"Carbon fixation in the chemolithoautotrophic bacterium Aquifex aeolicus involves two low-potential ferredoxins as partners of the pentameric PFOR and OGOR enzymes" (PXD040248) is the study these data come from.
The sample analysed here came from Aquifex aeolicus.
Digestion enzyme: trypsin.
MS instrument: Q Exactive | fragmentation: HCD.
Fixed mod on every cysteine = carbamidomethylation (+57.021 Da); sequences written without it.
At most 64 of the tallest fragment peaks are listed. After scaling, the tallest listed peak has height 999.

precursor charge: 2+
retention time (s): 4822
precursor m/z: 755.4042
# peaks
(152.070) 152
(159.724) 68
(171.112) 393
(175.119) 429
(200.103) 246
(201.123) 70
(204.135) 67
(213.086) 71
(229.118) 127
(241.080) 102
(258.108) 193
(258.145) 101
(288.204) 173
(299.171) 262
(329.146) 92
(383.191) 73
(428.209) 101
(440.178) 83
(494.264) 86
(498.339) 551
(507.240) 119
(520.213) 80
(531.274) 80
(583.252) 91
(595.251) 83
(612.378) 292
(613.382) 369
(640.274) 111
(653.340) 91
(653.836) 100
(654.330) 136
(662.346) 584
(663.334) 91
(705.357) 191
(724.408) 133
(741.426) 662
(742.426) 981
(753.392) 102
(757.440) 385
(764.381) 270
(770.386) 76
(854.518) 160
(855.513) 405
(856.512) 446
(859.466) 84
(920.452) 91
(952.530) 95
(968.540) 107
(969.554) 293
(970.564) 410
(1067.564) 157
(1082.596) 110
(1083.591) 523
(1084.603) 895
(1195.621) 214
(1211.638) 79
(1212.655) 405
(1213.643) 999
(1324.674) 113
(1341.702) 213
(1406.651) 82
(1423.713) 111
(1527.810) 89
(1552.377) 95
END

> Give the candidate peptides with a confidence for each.
VAQENNIENPILR (0.99)

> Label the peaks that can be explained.
171.112 = b2, 175.119 = y1, 288.204 = y2, 299.171 = b3, 329.146 = AQE internal, 428.209 = b4, 498.339 = y4, 612.378 = y5, 741.426 = y6, 1082.596 = y9, 1211.638 = y10

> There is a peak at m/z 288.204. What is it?
The peak at m/z 288.204 is the ion y2, which here means the last 2 residues (LR), charge 1+.

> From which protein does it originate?
Protein aq_1857 (aq_1857, O67709), residues 23 to 35.

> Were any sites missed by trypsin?
The peptide contains none.